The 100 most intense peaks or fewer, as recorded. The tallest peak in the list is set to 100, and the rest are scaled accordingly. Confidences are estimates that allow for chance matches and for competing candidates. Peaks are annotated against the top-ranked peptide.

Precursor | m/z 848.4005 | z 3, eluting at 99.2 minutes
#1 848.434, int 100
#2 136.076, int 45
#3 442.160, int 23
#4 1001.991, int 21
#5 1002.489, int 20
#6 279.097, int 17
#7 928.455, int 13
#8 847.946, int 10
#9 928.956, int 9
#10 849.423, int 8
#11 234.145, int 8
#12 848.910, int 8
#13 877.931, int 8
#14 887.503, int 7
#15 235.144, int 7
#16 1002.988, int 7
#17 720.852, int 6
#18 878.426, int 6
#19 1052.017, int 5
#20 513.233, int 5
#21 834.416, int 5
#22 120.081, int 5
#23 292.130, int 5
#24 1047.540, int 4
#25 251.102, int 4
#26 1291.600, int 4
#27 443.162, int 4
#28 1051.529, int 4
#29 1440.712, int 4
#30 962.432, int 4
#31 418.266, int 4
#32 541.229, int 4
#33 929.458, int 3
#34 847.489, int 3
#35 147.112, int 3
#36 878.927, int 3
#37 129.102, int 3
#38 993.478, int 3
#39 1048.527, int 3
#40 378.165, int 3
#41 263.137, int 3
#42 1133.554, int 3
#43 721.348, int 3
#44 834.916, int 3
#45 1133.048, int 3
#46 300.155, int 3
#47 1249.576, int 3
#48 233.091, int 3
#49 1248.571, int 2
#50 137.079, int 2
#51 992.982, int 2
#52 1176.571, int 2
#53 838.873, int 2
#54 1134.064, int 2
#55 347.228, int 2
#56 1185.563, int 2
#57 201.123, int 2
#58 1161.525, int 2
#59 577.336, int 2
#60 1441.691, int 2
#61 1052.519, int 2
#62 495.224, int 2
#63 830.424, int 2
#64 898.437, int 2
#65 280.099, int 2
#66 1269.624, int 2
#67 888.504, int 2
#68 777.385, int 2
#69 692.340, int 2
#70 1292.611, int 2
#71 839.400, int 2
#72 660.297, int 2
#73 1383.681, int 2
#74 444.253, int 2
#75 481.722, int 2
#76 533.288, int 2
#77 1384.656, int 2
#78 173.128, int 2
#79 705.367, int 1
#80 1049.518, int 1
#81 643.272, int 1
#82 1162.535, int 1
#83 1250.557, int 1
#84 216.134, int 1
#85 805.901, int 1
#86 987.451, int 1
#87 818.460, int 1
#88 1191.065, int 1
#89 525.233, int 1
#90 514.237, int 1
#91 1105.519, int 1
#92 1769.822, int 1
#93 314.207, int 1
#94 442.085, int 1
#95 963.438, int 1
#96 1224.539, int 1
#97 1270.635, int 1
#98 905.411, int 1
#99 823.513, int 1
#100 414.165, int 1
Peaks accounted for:
147.112,y1 +K
234.145,y2 +S
347.228,y3 +I
418.266,y4 +A
533.288,y5 +D
818.460,y8 +ITA
1185.563,y11 +HDD
1383.681,y13 +PT
692.340,y13++
720.852,y14++ +G
777.385,y15++ +I
805.901,y16++ +G
834.416,y17++ +G
877.931,y18++ +S
928.455,y19++ +T
1001.991,y20++ +F
1051.529,y21++ +V
1133.048,y22++ +Y
279.097,b2 +YD
442.160,b3 +Y
541.229,b4 +V
129.102,y1-H2O
216.134,y2-H2O
201.123,y4-NH3++
992.982,y20-H2O++
993.478,y20-NH3++
251.102,a2
414.165,a3
513.233,a4
235.144,int YV-CO
263.137,int YV
300.155,int DAI
378.165,int DYV
525.233,int DYVF
120.081,imm. F
136.076,imm. Y
137.079,imm. Y M+1
280.099,b2 M+1
443.162,b3 M+1
514.237,a4 M+1
721.348,y14++ M+1
834.916,y17++ M+1
878.426,y18++ M+1
878.927,y18++ M+2
928.956,y19++ M+1
929.458,y19++ M+2
1002.489,y20++ M+1
1002.988,y20++ M+2
1133.554,y22++ M+1
1134.064,y22++ M+2
Matches:
1. YDYVFTSGGIGPTHDDITADAISK	99%
Chemical formula: C113H167N27O40
Monoisotopic mass: 2542.1864 Da
Share of listed intensity explained: 56%
Residues whose order the peaks leave open: Y1-D2, P12-T13, H14-D16, I17-A19

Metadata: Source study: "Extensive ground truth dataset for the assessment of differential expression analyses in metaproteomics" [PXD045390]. Cleaved with trypsin. Run on Orbitrap Exploris 480, fragmented with HCD.